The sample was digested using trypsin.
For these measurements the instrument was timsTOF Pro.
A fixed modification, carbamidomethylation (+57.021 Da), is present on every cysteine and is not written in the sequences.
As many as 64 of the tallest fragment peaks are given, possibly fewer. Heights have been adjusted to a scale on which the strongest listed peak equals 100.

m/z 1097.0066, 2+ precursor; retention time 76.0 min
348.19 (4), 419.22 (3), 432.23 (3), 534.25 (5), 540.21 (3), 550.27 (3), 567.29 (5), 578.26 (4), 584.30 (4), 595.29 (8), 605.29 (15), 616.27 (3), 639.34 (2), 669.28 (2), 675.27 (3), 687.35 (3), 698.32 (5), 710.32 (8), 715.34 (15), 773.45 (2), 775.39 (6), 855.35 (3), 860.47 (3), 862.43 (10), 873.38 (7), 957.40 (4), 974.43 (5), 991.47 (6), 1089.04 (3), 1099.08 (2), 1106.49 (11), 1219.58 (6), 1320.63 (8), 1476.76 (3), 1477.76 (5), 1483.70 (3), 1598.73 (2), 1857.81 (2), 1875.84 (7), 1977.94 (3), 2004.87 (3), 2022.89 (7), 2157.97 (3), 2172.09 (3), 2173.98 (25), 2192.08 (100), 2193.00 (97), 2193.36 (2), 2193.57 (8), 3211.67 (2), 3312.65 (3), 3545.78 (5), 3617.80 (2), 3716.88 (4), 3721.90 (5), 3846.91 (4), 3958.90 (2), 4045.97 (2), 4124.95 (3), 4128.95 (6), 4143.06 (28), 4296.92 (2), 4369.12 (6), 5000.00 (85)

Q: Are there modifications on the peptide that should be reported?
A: No, there is none to report.

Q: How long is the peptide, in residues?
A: It has 20 residues.

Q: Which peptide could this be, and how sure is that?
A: GLFNYDYTLDESGIADASNK
Assignment confidence: 0.99

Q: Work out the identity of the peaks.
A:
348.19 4 y(3)
419.22 3 y(4)
432.23 3 b(4)
534.25 5 y(5)
540.21 3 internal FNYD
550.27 3 n/a
567.29 5 a(5)
578.26 4 b(5)-NH3
584.30 4 n/a
595.29 8 b(5)
605.29 15 y(6)
616.27 3 n/a
639.34 2 n/a
669.28 2 n/a
675.27 3 n/a
687.35 3 n/a
698.32 5 n/a
710.32 8 b(6)
715.34 15 n/a
773.45 2 n/a
775.39 6 y(8)
855.35 3 n/a
860.47 3 n/a
862.43 10 y(9)
873.38 7 b(7)
957.40 4 b(8)-NH3
974.43 5 b(8)
991.47 6 y(10)
1089.04 3 n/a
1099.08 2 n/a
1106.49 11 y(11)
1219.58 6 y(12)
1320.63 8 y(13)
1476.76 3 n/a
1477.76 5 n/a
1483.70 3 y(14)
1598.73 2 y(15)
1857.81 2 y(17)-H2O
1875.84 7 y(17)
1977.94 3 n/a
2004.87 3 y(18)-H2O
2022.89 7 y(18)
2157.97 3 n/a
2172.09 3 n/a
2173.98 25 n/a
2192.08 100 n/a
2193.00 97 prec
2193.36 2 n/a
2193.57 8 n/a
3211.67 2 n/a
3312.65 3 n/a
3545.78 5 n/a
3617.80 2 n/a
3716.88 4 n/a
3721.90 5 n/a
3846.91 4 n/a
3958.90 2 n/a
4045.97 2 n/a
4124.95 3 n/a
4128.95 6 n/a
4143.06 28 n/a
4296.92 2 n/a
4369.12 6 n/a
5000.00 85 n/a

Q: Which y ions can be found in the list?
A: y3, y4, y5, y6, y8, y9, y10, y11, y12, y13, y14, y15, y17 and y18.

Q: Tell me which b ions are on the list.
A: b4, b5, b6, b7 and b8.

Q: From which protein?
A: J domain-containing protein (JYZ213_LOCUS19777, A0A814LYG7, Adineta steineri), residues 1646 to 1665 (not unique: other genes encoding it, 8).

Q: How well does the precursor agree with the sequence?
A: That is an error of +3.5 ppm, since the calculated m/z is 1097.0028.